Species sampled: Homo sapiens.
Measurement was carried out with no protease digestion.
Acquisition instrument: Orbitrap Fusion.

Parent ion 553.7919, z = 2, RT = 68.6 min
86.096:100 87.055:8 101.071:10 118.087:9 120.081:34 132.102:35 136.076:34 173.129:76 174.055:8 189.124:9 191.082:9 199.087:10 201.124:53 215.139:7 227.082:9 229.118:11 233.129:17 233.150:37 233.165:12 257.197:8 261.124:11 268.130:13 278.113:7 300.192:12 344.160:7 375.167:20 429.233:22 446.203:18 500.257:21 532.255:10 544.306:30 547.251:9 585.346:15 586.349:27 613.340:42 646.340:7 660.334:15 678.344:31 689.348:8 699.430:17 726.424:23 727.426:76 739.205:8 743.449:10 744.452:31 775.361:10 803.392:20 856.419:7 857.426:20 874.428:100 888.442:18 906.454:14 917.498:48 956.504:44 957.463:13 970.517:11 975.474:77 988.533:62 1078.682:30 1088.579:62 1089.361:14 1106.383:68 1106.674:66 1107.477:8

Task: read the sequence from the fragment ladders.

Charge 2+ and m/z 553.7919 put the neutral mass of the precursor at 1105.569 Da.

The y ions, taken from the C-terminus, build up from water plus a proton (19.018):
y1 132.102: +113.084 = L/I
y2 233.150: +101.048 = T
y ion 678.344: +445.194 = residues left unassigned
y ion 906.454: +228.110 = a gap (could be D + L/I, or E + V, or M + P, in either order)
The last y ion falls 200.12 short of MH+, which corresponds to a gap (could be L/I + S, or T + V, in either order)

b series, read from the N-terminus, beginning at a proton (1.007):
b2 201.124: +200.117 = a gap (could be L/I + S, or T + V, in either order)
b3 300.192: +99.068 = V
b4 429.233: +129.041 = E
b6 689.348: +260.115 = a gap (could be L/I + M(+15.99), or P + Y, in either order)
b7 803.392: +114.044 = N
b8 874.428: +71.036 = A
b9 975.474: +101.046 = T
Remaining mass between the last b ion and MH+ - H2O: 113.09 = L/I

Result: (200.117 Da)VE(260.115 Da)NATL, incomplete where a mass is shown. Read L as L or I.

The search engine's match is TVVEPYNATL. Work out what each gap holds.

200.117 Da is TV, whose residues add up to 200.116.
260.115 Da is PY, whose residues add up to 260.116.
The peptide's calculated mass is 1105.566 Da.

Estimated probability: 0.99
Peak labels:
874.43  b8
86.10  immonium L/I
975.47  b9
173.13  a2
201.12  b2
233.15  y2
132.10  y1
136.08  immonium Y
678.34  y6
429.23  b4
803.39  b7
375.17  internal-PYN
446.20  internal-PYNA
888.44  y8-H2O
233.13  internal-PY-CO
660.33  y6-H2O
906.45  y8
957.46  b9-H2O
300.19  b3
229.12  internal-VE
261.12  internal-PY
547.25  internal-PYNAT
87.06  immonium N
689.35  b6
215.14  y2-H2O
856.42  b8-H2O
278.11  internal-YN